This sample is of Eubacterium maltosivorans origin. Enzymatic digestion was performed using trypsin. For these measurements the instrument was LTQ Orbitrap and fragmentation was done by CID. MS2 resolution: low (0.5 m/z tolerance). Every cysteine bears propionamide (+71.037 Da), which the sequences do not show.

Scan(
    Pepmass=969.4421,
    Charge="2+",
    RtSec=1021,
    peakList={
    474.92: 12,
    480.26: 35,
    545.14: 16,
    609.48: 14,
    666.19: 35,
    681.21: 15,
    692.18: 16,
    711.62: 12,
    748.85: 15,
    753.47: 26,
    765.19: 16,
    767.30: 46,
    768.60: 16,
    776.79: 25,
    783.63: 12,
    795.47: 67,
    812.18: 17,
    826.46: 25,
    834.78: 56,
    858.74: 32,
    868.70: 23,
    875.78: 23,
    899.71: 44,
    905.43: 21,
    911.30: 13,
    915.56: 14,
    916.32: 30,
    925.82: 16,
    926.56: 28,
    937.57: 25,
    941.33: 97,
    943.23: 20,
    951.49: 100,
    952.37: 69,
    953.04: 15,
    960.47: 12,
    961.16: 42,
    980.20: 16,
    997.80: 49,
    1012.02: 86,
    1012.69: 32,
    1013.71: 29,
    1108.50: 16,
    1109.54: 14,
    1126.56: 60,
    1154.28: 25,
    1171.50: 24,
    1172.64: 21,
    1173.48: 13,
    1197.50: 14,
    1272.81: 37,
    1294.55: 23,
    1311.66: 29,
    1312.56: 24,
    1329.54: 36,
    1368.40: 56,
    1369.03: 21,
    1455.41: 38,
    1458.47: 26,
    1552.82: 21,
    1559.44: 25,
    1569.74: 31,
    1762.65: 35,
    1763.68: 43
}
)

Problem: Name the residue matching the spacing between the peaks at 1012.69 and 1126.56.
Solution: Spacing 113.87 -> asparagine (N), residue mass 114.04.

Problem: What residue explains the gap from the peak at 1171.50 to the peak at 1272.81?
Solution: Subtraction gives 101.31, which matches the residue mass of threonine (T) (101.05).

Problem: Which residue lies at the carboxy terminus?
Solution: Arginine (R).

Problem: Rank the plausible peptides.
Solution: AVVVNSGNANACTGETGM(ox)R - secure

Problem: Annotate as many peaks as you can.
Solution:
y4+ 480.26
b7-H2O+ or y5+ 609.48
y6+ 666.19
y7+ 767.30
b9+ 812.18
y16++ 834.78
b10+ 926.56
y8+ 941.33
parent-H2O++ 960.47
y9+ 1012.69
y10-H2O+ 1108.50
y10-H2O+ iso1 1109.54
y10+ 1126.56
b12+ 1171.50
b12+ iso1 1172.64
y11+ 1197.50
b13+ 1272.81
y12-NH3+ 1294.55
y12+ or b14-H2O+ 1311.66
b14+ 1329.54
y13+ 1368.40
y14+ 1455.41
b15+ 1458.47
b16+ 1559.44
y15+ 1569.74
b18+ 1763.68